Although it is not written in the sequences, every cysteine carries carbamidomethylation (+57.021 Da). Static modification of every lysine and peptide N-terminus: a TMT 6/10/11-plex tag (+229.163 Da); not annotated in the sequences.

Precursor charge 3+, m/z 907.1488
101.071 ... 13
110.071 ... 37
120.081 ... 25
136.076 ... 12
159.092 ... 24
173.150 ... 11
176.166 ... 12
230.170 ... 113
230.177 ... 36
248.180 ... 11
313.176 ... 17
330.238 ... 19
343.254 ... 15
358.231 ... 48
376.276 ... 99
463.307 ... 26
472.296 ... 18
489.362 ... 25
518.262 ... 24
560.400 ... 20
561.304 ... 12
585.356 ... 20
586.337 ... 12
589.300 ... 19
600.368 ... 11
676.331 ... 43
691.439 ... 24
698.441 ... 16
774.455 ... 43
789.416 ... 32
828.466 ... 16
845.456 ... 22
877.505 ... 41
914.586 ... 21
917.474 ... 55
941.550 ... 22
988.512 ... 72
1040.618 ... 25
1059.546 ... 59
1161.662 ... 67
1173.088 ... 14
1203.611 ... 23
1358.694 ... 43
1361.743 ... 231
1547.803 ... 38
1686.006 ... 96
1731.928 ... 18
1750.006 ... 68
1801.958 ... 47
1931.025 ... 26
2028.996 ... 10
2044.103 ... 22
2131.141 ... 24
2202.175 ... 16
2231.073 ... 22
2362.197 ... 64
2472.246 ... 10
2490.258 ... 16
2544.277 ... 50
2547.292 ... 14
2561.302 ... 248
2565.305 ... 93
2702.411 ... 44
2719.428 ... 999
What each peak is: 101.071 = Q immonium | 230.170 = intact tag | 330.238 = a(1) | 358.231 = b(1) | 376.276 = y(1) | 489.362 = y(2) | 518.262 = b(2) | 560.400 = y(3) | 561.304 = a(3) | 589.300 = b(3) | 676.331 = b(4) | 691.439 = y(4) | 789.416 = b(5) | 877.505 = y(6) | 917.474 = b(6) | 988.512 = b(7) | 1059.546 = b(8) | 1161.662 = y(8) | 1173.088 = y(20)-NH3++ | 1358.694 = b(11) | 1361.743 = y(10) | 1547.803 = y(12) | 1731.928 = y(14) | 1931.025 = y(16) | 2028.996 = b(17) | 2044.103 = y(17) | 2131.141 = y(18) | 2202.175 = y(19) | 2231.073 = b(19) | 2362.197 = y(20) | 2719.428 = parent
Putative peptide: QCASLQAAIADAEQRGEMALK - near certain
Modifications: only the fixed ones
Formula: C108[13C]8H197N31[15N]2O37S2
Intensity explained: 67%
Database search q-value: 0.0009
Organism: Homo sapiens
Precursor neutral mass: 2718.425 Da
Order not fixed by the main ion series: A10-D11, A12-E13, Q14-R15, G16-E17

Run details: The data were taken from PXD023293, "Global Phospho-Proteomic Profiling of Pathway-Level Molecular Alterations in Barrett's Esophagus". The sample was obtained from Homo sapiens. Experimental condition: material: esophageal biopsy; multiplexed: Barrett's esophagus, paired adjacent normal and non-Barrett's control biopsies. The digest was prepared with trypsin. Which instrument? Q Exactive HF-X. Where isotope peaks gave a fragment's charge, it was converted to its singly charged m/z.